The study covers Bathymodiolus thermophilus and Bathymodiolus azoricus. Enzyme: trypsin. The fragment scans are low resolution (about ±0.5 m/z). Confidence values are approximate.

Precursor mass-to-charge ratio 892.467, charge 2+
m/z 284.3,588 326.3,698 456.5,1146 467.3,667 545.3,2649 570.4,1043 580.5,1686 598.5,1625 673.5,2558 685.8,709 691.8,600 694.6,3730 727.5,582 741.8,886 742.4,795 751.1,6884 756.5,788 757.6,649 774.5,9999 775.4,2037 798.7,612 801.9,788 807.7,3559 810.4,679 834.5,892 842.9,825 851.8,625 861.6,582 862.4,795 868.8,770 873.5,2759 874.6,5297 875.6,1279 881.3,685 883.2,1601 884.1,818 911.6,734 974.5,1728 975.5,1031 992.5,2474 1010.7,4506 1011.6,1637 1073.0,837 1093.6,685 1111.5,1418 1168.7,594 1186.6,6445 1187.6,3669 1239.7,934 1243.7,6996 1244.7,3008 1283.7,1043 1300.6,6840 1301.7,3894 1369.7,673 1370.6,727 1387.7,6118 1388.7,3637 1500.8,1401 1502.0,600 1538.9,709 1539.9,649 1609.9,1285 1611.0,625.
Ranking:
- GIILSGGPDTVTQNNAAR [99%]
Modifications: none | Calculated mass: 1782.9224 Da | Bonds covered: 13 of 17 | Residues whose order the peaks leave open: G1-I2, P8-D9, N14-A16
Peak assignments: 284.3 = b3, 456.5 = a5, 545.3 = y5, 570.4 = a7, 580.5 = b7-H2O, 598.5 = b7, 673.5 = y6, 694.6 = y14++, 751.1 = y15++, 756.5 = y7-H2O, 774.5 = y7, 775.4 = y7 13C, 807.7 = y16++, 810.4 = b9, 873.5 = y8, 911.6 = b10, 974.5 = y9, 975.5 = y9 13C, 992.5 = b11-H2O, 1010.7 = b11, 1011.6 = b11 13C, 1093.6 = b12-H2O, 1111.5 = b12, 1168.7 = y11-H2O, 1186.6 = y11, 1187.6 = y11 13C, 1239.7 = b13, 1243.7 = y12, 1244.7 = y12 13C, 1283.7 = y13-NH3, 1300.6 = y13, 1301.7 = y13 13C, 1369.7 = y14-H2O, 1370.6 = y14-NH3, 1387.7 = y14, 1388.7 = y14 13C, 1500.8 = y15, 1538.9 = b16, 1539.9 = b16 13C, 1609.9 = b17, 1611.0 = b17 13C